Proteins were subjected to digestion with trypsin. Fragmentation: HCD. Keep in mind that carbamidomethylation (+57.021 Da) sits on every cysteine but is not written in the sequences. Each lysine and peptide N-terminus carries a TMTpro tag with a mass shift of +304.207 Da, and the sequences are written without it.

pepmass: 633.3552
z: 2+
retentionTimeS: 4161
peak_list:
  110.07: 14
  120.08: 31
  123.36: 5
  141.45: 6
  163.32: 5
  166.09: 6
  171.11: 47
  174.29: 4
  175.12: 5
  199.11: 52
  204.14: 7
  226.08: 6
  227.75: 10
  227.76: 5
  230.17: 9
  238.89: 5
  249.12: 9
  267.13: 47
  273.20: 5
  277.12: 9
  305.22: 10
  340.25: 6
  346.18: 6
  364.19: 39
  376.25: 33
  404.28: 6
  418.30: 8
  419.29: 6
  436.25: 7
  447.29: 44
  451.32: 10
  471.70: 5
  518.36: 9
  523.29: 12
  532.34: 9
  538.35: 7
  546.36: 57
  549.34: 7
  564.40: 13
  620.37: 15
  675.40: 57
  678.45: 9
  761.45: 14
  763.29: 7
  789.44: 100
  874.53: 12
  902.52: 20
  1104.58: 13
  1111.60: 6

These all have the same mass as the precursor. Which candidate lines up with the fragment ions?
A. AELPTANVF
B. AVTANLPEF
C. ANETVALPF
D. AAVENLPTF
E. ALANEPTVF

D, i.e. AAVENLPTF. Number of matched b and y ions: 2 for A, 4 for B, 2 for C, 9 for D and 2 for E.

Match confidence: very high, 99%
Ion assignments: 789.44 -> b5, 675.40 -> b4, 546.36 -> b3, 199.11 -> int(PT), 267.13 -> y2, 171.11 -> int(AV), 447.29 -> b2, 364.19 -> y3, 376.25 -> b1, 120.08 -> Imm-F, 902.52 -> b6, 761.45 -> a5, 874.53 -> a6, 305.22 -> whole tag, 518.36 -> a3, 249.12 -> y2-H2O, 419.29 -> a2, 346.18 -> y3-H2O, 166.09 -> y1